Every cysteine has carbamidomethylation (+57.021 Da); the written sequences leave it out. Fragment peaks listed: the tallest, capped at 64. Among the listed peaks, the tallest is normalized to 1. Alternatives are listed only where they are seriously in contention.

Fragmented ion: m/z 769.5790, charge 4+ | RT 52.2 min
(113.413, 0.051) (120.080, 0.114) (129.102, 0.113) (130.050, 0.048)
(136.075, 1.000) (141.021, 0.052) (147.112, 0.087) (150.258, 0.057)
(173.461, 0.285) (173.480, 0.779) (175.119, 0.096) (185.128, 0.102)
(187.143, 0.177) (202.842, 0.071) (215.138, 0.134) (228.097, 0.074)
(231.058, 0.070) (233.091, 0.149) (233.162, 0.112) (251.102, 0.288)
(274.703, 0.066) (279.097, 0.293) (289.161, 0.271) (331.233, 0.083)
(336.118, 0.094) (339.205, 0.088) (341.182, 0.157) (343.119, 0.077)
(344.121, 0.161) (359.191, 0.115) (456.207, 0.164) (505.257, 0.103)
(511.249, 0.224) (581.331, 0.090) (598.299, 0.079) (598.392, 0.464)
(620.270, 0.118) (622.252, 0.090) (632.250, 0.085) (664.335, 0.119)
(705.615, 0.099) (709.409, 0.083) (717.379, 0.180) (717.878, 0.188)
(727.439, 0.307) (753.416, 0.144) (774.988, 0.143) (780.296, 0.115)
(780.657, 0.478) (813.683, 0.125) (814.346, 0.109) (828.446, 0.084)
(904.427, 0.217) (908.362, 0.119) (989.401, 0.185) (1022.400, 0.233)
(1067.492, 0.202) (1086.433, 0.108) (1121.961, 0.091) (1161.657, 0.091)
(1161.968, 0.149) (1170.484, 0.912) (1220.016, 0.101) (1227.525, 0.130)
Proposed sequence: YDGSTIVPAGHGSDYEEFKNQCTDDNR, confident
Modified residues: only the fixed ones
Formula: C128H187N37O50S
Matched intensity: 49%
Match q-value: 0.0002
Protein match: Coactosin-like protein (ROHU_022040, A0A498N767)
Protein positions: 31-57
Taxon: Labeo rohita
Residues the ladder does not order: Y1-D2, S4-I6, G12-K19, T23-D25
Explained peaks:
ion	m/z
imm(F)	120.080
imm(Y)	136.075
y1	175.119
internal-TI-CO	187.143
internal-TI	215.138
a2	251.102
b2	279.097
y2	289.161
b3	336.118
internal-GSTI	359.191
y5	620.270
y17(3+)	705.615
y6	780.296
y20(3+)	780.657
y21(3+)	813.683
b9	904.427
y7	908.362
y16(2+)	989.401
y8	1022.400
y18(2+)	1086.433
y19(2+)	1121.961
y20-NH3(2+)	1161.968
y20(2+)	1170.484
y21(2+)	1220.016

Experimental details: Sample species: Labeo rohita. The sample: material: intestine tissue; treatment: vehicle (PBS injection); time: 48 hours post infection. Proteolysis: trypsin. Peptides were fragmented with HCD and the spectra were recorded on Orbitrap Fusion.